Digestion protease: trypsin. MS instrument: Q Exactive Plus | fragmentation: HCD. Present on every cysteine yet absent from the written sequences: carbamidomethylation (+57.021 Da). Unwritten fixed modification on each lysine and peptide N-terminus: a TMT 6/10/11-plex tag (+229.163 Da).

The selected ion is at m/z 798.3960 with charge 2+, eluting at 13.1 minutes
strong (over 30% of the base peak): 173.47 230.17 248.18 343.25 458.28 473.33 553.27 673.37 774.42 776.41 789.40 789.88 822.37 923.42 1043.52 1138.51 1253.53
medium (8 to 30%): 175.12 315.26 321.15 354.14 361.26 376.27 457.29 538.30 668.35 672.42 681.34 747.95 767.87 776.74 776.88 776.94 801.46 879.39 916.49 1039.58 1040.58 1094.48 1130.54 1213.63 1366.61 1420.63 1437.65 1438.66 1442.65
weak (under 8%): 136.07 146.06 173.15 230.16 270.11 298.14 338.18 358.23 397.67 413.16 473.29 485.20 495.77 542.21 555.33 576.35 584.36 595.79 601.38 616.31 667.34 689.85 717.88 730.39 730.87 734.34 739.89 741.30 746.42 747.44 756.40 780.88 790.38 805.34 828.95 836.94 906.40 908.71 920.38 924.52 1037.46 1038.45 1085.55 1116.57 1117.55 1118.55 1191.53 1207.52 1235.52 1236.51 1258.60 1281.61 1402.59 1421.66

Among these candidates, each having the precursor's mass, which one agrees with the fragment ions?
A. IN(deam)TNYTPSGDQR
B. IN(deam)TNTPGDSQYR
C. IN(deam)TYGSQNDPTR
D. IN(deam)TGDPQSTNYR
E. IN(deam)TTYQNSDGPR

Selected: B, IN(deam)TNTPGDSQYR. Matched b and y ions by option: 9 for A, 16 for B, 7 for C, 11 for D and 7 for E.

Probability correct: 90%
Also possible: INTN(deam)TPGDSQYR (prob. 10%)
Identified fragments (first sequence):
m/z 136.07: immonium Y
m/z 175.12: y1
m/z 230.17: cleaved tag
m/z 270.11: internal PGD
m/z 315.26: a1
m/z 321.15: y2-NH3
m/z 338.18: y2
m/z 343.25: b1
m/z 458.28: b2
m/z 485.20: internal PGDSQ
m/z 553.27: y4
m/z 673.37: b4
m/z 746.42: a5
m/z 756.40: b5-H2O
m/z 774.42: b5
m/z 789.40: parent-H2O++
m/z 789.88: parent-NH3++
m/z 805.34: y7-NH3
m/z 822.37: y7
m/z 906.40: y8-NH3
m/z 923.42: y8
m/z 1037.46: y9
m/z 1043.52: b8
m/z 1130.54: b9
m/z 1138.51: y10
m/z 1235.52: y11-H2O
m/z 1236.51: y11-NH3
m/z 1253.53: y11
m/z 1258.60: b10
m/z 1421.66: b11